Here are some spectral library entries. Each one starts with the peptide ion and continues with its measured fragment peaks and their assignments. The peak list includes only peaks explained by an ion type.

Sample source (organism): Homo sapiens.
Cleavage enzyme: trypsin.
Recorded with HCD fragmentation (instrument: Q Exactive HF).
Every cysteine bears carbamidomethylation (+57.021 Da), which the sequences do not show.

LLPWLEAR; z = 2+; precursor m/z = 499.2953
70.066 417 P immonium
84.045 95 E-H2O immonium
86.097 999 L/I immonium
102.055 52 E immonium
158.092 17 y(1)-NH3
159.093 20 W immonium
175.119 50 y(1)
199.180 163 a(2)
227.177 28 b(2)
246.157 43 y(2)
375.200 31 y(3)
386.210 186 y(6)++
488.281 176 y(4)
674.363 134 y(5)
771.413 215 y(6)
P(correct): 0.99

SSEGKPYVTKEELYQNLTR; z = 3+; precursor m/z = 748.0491
157.060 93 b(2)-H2O
175.071 169 b(2)
175.119 202 y(1)
186.123 464 y(3)-H2O++
201.122 79 VT internal
226.154 81 KP internal
230.149 138 TK internal
233.128 115 PY-CO internal
240.134 54 KE-H2O internal
258.143 57 KE internal
261.123 248 PY internal
276.166 102 y(2)
286.103 162 b(3)-H2O
297.154 95 EGK-H2O internal
315.166 77 EGK internal
343.124 60 b(4)-H2O
360.192 122 PYV internal
361.134 84 b(4)
389.249 53 y(3)
461.238 92 PYVT internal
471.219 52 b(5)-H2O
489.230 141 b(5)
503.293 250 y(4)
589.337 119 PYVTK internal
594.796 74 b(11)-H2O++
603.808 126 b(11)++
614.327 59 y(5)-NH3
631.353 388 y(5)
647.347 147 y(10)++
659.323 50 b(12)-H2O++
668.324 106 b(12)++
697.868 111 y(11)++
718.374 76 PYVTKE internal
719.039 55 y(18)+++
719.372 93 y(18)+++ M+1
724.867 77 b(13)++
742.044 74 precursor-H2O+++
742.376 154 precursor-NH3+++
794.414 822 y(6)
806.400 61 b(14)++
820.419 58 y(13)-NH3++
828.930 89 y(13)++
848.412 211 b(8)
868.453 97 y(14)-H2O++
868.951 131 y(14)-NH3++
877.458 999 y(14)++
907.500 459 y(7)
949.463 182 b(9)
970.015 190 y(16)++
1036.537 490 y(8)
1077.550 77 b(10)
1147.574 52 y(9)-H2O
1165.581 666 y(9)
1394.734 208 y(11)
P(correct): 0.99